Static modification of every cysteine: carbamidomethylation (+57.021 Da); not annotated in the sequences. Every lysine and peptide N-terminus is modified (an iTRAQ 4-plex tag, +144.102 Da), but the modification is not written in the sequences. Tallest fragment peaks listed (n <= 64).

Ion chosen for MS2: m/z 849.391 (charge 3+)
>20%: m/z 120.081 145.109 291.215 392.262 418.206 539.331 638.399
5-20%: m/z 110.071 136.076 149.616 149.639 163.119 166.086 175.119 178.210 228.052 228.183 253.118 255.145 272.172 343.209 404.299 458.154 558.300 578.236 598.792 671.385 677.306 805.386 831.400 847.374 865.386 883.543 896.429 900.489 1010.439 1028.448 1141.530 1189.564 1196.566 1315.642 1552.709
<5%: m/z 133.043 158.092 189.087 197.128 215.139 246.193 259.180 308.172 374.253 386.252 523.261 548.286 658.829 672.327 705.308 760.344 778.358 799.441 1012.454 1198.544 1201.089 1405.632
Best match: GTN[+0.9840]CVTSYLTDCETQLSQAPR
P(correct): 0.95
Next best: n/a
Intensity explained: 35% | Bonds covered: 15 of 20
Fragment ions: [(175.119, "y1+"), (272.172, "y2+"), (343.209, "y3+"), (558.300, "y5+"), (671.385, "y6+"), (799.441, "y7+"), (900.489, "y8+"), (1189.564, "y10+"), (1405.632, "y12+"), (418.206, "b3+"), (578.236, "b4+"), (677.306, "b5+"), (778.358, "b6+"), (865.386, "b7+"), (1028.448, "b8+"), (1141.530, "b9+"), (158.092, "y1-NH3+"), (255.145, "y2-NH3+"), (760.344, "b6-H2O+"), (847.374, "b7-H2O+"), (1010.439, "b8-H2O+"), (133.043, "imm(C(cam))"), (136.076, "imm(Y)"), (145.109, "whole tag")]

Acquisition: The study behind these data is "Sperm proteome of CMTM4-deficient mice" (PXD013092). This sample is of Mus musculus origin. Sample conditions: material: sperm; itraq mix: Cmtm4 knockout and wild type. Proteins were digested with trypsin. The mass spectrometer was Q Exactive.